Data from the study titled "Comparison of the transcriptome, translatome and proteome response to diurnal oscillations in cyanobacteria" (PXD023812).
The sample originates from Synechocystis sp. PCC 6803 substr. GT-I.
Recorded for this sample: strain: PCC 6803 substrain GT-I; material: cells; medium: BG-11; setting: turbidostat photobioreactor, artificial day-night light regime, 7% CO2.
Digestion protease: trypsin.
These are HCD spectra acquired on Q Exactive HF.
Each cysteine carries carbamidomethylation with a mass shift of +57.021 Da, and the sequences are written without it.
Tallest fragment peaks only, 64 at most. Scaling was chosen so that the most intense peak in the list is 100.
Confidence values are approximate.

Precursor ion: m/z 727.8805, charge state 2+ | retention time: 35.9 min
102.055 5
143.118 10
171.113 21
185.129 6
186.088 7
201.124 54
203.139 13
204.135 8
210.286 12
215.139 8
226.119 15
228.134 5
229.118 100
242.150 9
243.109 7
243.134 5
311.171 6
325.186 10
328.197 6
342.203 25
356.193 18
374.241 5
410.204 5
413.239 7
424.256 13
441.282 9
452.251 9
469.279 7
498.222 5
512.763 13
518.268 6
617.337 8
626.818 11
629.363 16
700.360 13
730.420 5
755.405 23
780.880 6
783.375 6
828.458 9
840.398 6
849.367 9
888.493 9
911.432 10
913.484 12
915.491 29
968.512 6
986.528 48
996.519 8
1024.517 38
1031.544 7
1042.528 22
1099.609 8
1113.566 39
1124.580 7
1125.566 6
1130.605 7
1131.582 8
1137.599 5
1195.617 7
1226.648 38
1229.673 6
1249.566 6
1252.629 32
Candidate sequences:
* VELAT(fo)GRPGTNAGLA	0.90
Modifications: formylation on T5
Calculated monoisotopic mass: 1453.7525 Da
Mass error: -4.2 ppm
Explained intensity: 61%
Backbone bonds with an ion: 8 of 14
Fragment annotation: 229.118 (b2) | 201.124 (a2) | 1113.566 (y12) | 1024.517 (y11-H2O) | 1226.648 (y13) | 1252.629 (b13) | 342.203 (b3) | 755.405 (b7) | 1042.528 (y11) | 171.113 (internal GL) | 356.193 (internal NAGL) | 512.763 (y11-H2O²⁺) | 203.139 (y2) | 700.360 (y8) | 913.484 (y10) | 626.818 (b13²⁺) | 143.118 (internal GL-CO) | 242.150 (y3-H2O) | 215.139 (internal EL-CO) | 243.109 (internal NAG) | 1124.580 (b11) | 1195.617 (b12) | 186.088 (internal NA) | 413.239 (b4) | 185.129 (y2-H2O) | 102.055 (imm(E)) | 243.134 (internal EL)